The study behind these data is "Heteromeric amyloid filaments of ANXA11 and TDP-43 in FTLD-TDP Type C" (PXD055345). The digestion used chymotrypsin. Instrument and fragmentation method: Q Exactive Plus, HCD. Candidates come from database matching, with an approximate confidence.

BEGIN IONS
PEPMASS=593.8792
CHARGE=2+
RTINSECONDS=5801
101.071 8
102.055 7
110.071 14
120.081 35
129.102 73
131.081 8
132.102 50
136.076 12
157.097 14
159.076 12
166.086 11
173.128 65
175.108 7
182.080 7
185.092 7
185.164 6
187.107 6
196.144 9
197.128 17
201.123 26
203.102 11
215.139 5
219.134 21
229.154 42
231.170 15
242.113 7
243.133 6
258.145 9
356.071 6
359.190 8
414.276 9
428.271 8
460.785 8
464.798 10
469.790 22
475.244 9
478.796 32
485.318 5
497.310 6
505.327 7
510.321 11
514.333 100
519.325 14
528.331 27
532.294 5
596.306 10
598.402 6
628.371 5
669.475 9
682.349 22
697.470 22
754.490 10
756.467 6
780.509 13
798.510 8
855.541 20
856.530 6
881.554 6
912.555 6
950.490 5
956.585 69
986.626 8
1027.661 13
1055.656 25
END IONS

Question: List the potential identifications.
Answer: SIKRLVTTGVL, very strong, 98%

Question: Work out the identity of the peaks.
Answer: 132.102 = y1 +L; 231.170 = y2 +V; 986.626 = y9; 201.123 = b2 +SI; 485.318 = b4 +KR; 598.402 = b5 +L; 697.470 = b6 +V; 956.585 = b9 +TTG; 478.796 = b9(2+); 1055.656 = b10 +V; 528.331 = b10(2+); 780.509 = b7-H2O; 881.554 = b8-H2O; 469.790 = b9-H2O(2+); 519.325 = b10-H2O(2+); 173.128 = a2; 669.475 = a6; 1027.661 = a10; 258.145 = TGV internal; 359.190 = VTTG internal

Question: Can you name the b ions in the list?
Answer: b2, b4, b5, b6, b9 and b10.